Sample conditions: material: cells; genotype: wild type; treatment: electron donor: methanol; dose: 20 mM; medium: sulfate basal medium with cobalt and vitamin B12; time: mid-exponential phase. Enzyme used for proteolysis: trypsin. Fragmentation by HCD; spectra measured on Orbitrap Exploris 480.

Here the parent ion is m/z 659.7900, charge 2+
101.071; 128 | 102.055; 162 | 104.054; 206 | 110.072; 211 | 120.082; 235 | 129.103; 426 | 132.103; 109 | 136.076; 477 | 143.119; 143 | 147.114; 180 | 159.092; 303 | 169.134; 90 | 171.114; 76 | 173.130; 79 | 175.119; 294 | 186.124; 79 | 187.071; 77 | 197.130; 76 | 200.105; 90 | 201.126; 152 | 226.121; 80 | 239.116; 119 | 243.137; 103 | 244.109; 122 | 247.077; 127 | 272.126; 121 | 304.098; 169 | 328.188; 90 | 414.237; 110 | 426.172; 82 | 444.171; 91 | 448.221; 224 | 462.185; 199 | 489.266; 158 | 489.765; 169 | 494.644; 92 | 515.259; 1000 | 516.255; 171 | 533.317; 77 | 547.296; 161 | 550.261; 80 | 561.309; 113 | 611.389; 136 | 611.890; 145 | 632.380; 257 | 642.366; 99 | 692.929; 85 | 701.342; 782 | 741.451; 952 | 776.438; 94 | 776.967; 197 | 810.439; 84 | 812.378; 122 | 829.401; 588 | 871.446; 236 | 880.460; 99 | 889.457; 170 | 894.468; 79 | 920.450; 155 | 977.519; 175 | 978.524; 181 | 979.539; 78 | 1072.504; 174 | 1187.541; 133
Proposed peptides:
1. MDGWQWPQDR, high
Monoisotopic mass: 1317.5561 Da
Share of listed intensity explained: 33%
Observed mass: 1317.565 Da
Residues whose order the peaks leave open: P7-D9
Fragment annotation: y4 = 515.259, y5 = 701.342, y6 = 829.401, imm W = 159.092, y1 = 175.119, imm M = 104.054, y8 = 1072.504, b3 = 304.098, y9 = 1187.541, imm Q = 101.071, b2 = 247.077, y6-NH3 = 812.378